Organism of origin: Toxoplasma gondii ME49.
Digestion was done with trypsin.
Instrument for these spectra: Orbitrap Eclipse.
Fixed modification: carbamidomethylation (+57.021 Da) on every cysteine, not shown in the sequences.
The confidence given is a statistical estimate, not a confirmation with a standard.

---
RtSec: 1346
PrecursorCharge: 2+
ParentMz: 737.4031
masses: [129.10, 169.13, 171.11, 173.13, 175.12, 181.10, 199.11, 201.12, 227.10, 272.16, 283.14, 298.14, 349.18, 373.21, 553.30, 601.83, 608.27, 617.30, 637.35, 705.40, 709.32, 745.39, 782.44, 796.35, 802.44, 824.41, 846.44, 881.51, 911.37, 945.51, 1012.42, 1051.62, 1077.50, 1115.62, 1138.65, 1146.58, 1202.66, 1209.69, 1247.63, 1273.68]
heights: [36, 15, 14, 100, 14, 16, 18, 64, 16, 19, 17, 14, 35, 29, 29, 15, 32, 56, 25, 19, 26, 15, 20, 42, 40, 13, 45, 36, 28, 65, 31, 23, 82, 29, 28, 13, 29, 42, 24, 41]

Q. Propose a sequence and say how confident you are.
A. TVASGIVTKPM[+15.9949]PEK
Assignment confidence: very strong, 99%
Could also be: n/a

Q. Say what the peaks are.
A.
| m/z | ion |
|---|---|
| 129.10 | y1-H2O |
| 171.11 | int VA |
| 173.13 | a2 |
| 199.11 | int PE-CO |
| 201.12 | b2 |
| 227.10 | int PE |
| 272.16 | b3 |
| 373.21 | y3 |
| 553.30 | y5-CH4SO |
| 601.83 | y11++ |
| 617.30 | y5 |
| 637.35 | y12++ |
| 705.40 | prec-CH4SO++ |
| 745.39 | y6 |
| 846.44 | y7 |
| 881.51 | y8-CH4SO |
| 945.51 | y8 |
| 1051.62 | y10-CH4SO |
| 1115.62 | y10 |
| 1138.65 | y11-CH4SO |
| 1202.66 | y11 |
| 1209.69 | y12-CH4SO |
| 1273.68 | y12 |

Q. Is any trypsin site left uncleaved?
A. Missed cleavages: none.